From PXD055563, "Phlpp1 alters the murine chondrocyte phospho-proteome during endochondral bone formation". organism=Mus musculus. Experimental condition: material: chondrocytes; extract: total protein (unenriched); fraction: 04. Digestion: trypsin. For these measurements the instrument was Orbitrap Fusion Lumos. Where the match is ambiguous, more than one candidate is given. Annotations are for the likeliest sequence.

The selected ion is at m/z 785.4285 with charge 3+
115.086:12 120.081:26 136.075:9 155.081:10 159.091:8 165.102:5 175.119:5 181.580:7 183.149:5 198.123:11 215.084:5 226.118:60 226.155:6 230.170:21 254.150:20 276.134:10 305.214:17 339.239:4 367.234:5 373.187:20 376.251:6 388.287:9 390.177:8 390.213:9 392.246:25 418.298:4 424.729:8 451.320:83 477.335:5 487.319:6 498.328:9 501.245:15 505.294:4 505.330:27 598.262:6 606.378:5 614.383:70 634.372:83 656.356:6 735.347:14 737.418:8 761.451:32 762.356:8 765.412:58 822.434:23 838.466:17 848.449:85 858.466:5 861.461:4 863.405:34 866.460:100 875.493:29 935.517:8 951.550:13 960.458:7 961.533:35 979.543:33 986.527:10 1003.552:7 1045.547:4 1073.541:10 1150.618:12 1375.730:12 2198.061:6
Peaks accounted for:
451.320 → y1 +K[TMTpro]
614.383 → y2 +Y
761.451 → y3 +F
875.493 → y4 +N
1003.552 → y5 +Q
1150.618 → y6 +F
1375.730 → y8 +PQ
392.246 → b1 +[TMTpro]-S
505.330 → b2 +I
634.372 → b3 +E
765.412 → b4 +M
866.460 → b5 +T
979.543 → b6 +I
858.466 → y4-NH3
986.527 → y5-NH3
487.319 → b2-H2O
848.449 → b5-H2O
961.533 → b6-H2O
477.335 → a2
606.378 → a3
737.418 → a4
838.466 → a5
951.550 → a6
198.123 → internal PQ-CO
226.118 → internal PQ
276.134 → internal QF
373.187 → internal PQF
390.177 → internal FQN
501.245 → internal PQFQ
762.356 → internal PQFQNF
120.081 → immonium F
136.075 → immonium Y
305.214 → tag ion
Peptide call: [TMTpro]-SIEMTIPQFQNFYK[TMTpro], probability 99%
Modified residues: a TMTpro tag on the N-terminus and a TMTpro tag on K14; Protein: COMM domain-containing protein 6 (Commd6, Q3V4B5); Protein's organism: Mus musculus; Measured neutral mass: 2353.264 Da; Order not fixed by the main ion series: P7-Q8